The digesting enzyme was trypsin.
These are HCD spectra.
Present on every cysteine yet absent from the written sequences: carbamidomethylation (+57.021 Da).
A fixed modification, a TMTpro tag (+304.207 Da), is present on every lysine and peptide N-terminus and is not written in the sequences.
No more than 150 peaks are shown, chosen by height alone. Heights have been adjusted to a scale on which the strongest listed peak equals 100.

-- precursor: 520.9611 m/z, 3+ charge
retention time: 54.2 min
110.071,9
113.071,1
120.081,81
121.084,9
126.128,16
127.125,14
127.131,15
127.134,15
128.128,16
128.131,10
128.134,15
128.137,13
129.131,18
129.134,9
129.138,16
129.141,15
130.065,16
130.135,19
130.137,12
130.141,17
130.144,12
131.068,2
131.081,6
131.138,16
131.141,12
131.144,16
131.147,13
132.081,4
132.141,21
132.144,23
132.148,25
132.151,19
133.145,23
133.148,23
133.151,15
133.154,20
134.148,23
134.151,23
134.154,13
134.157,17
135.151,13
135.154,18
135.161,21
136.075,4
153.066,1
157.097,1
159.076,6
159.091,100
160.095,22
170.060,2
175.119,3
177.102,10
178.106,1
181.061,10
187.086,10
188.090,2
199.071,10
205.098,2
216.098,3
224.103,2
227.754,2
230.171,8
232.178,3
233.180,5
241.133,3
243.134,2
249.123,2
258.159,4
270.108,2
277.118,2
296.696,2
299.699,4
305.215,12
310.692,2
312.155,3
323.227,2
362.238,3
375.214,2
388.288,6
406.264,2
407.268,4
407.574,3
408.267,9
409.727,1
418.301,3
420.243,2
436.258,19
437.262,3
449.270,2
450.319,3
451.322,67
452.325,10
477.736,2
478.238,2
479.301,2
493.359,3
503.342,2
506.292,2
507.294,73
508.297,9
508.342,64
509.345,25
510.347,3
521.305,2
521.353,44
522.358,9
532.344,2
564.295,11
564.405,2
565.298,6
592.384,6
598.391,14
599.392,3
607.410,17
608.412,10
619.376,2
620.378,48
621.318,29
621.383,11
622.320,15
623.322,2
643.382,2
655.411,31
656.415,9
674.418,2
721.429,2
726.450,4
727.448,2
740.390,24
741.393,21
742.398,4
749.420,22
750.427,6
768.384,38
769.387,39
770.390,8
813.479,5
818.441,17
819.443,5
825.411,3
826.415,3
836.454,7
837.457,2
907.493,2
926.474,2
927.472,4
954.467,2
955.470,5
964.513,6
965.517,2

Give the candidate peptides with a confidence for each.
GSDGFWVGK
Probability: 99%

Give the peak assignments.
immonium W = 159.091, immonium F = 120.081, y1 = 451.322, y2 = 508.342, b5 = 768.384, b4 = 621.318, y2 13C = 509.345, reporter ion = 132.148, a5 = 740.390, reporter ion = 134.148, reporter ion = 132.144, reporter ion = 133.145, reporter ion = 134.151, reporter ion = 133.148, immonium W 13C = 160.095, reporter ion = 132.141, reporter ion = 135.161, a5 13C = 741.393, reporter ion = 133.154, reporter ion = 132.151, reporter ion = 130.135, reporter ion = 129.131, reporter ion = 135.154, reporter ion = 130.141, reporter ion = 134.157, y3 = 607.410, reporter ion = 131.138, reporter ion = 128.128, reporter ion = 126.128, reporter ion = 131.144, reporter ion = 129.138, reporter ion = 133.151, reporter ion = 127.131, reporter ion = 127.134, reporter ion = 129.141, reporter ion = 128.134, b4 13C = 622.320, reporter ion = 127.125, reporter ion = 134.154, reporter ion = 131.147, reporter ion = 135.151, reporter ion = 128.137, reporter ion = 131.141, cleaved tag = 305.215, reporter ion = 130.137, reporter ion = 130.144, b3 = 564.295, int. GF-28 = 177.102, reporter ion = 128.131, y1 13C = 452.325, y3 13C = 608.412, reporter ion = 129.134, immonium F 13C = 121.084, b3 13C = 565.298, a5 13C2 = 742.398, y2 13C2 = 510.347, b1 = 362.238, b4 13C2 = 623.322, a6 = 926.474, b6 = 954.467, int. GF = 205.098, b2 = 449.270, int. VG = 157.097, int. GF-28 13C = 178.106

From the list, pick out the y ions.
y1, y2 and y3.

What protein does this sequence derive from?
Ubiquitin carboxyl-terminal hydrolase 48 (USP48, Q86UV5), residues 588 to 596.

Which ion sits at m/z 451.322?
m/z 451.322 is y1: the last residue (K), charge 1+.